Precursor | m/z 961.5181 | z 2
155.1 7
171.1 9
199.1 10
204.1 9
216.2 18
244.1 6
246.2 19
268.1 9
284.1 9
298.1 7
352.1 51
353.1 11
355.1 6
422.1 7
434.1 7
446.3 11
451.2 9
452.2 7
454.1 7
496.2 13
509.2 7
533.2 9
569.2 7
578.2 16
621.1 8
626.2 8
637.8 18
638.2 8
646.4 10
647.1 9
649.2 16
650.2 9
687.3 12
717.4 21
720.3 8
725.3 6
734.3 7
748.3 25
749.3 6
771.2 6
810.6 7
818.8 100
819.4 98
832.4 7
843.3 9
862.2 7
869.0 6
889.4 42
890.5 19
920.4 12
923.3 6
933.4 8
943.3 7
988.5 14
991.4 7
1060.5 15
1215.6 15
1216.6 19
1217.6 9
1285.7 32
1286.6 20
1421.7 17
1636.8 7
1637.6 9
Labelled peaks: {"y_2": 246.2, "b_3-H2O": 268.1, "y_4": 446.3, "y_6": 646.4, "y_7": 717.4, "b_7": 734.3, "y_16++": 818.8, "y_8": 832.4, "y_9": 889.4, "y_9 iso1": 890.5, "y_10": 988.5, "y_13": 1285.7, "y_13 iso1": 1286.6, "y_16": 1636.8}
First choice: VSVP[Oxidation]THPEAVGDASLTVVK
Est. probability: 0.50
Not ruled out: VSVPTH[Oxidation]PEAVGDASLTVVK (prob. 0.40); another sequence or form (prob. 0.10)
These differ only in where the modification sits.
Source protein: Versican core protein (VCAN, P13611)
Position in protein: 101-119
Organism: Homo sapiens

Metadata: The sample originates from Homo sapiens. Experimental condition: material: post-mortem brain tissue. Cleaved with trypsin. Fragment spectra were generated by HCD and measured on Orbitrap Fusion Lumos. MS2 resolution: low (0.5 m/z tolerance).